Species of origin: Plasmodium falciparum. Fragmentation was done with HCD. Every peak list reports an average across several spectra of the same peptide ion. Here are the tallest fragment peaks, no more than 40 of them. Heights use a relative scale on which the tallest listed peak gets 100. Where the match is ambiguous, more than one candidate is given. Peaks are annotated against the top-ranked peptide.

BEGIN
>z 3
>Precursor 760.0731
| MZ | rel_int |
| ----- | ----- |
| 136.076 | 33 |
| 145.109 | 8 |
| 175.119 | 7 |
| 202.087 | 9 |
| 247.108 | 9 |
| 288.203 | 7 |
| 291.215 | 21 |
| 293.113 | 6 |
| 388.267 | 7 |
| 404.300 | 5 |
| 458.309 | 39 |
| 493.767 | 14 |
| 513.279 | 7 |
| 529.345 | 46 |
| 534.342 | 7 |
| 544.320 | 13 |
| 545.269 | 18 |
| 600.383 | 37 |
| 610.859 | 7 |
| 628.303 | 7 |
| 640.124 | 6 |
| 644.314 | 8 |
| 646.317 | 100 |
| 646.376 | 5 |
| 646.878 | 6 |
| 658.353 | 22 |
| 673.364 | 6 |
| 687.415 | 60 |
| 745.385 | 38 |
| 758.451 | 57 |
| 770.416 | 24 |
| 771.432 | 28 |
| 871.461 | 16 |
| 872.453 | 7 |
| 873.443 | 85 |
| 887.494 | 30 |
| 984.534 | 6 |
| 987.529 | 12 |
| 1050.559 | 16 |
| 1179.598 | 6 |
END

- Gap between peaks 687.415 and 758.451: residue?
  Observed difference: 71.036. Matching residue: alanine (A). Residue mass: 71.037.

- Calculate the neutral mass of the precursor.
  Using (m/z − 1.00728) × 3, the mass is 2277.197 Da.

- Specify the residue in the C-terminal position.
  Arginine, symbol R.

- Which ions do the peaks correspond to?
    136.076 Imm-Y
  145.109 tag ion
  175.119 y1
  288.203 y2
  293.113 int EY
  458.309 y4
  513.279 b4-H2O
  529.345 y5
  600.383 y6
  628.303 b5-H2O
  646.317 b5
  687.415 y7
  745.385 b6
  758.451 y8
  873.443 b7
  887.494 y9
  1050.559 y10
  1179.598 y11

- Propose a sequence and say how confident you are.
  (+144.10)-LEGSDVQLLEYEASAAGLIR, probability 0.99

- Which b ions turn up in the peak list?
  b5, b6 and b7.

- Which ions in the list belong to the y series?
  y1, y2, y4, y5, y6, y7, y8, y9, y10 and y11.

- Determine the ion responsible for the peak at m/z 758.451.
  Peak m/z 758.451 -> y8: the last 8 residues (ASAAGLIR), charge 1+.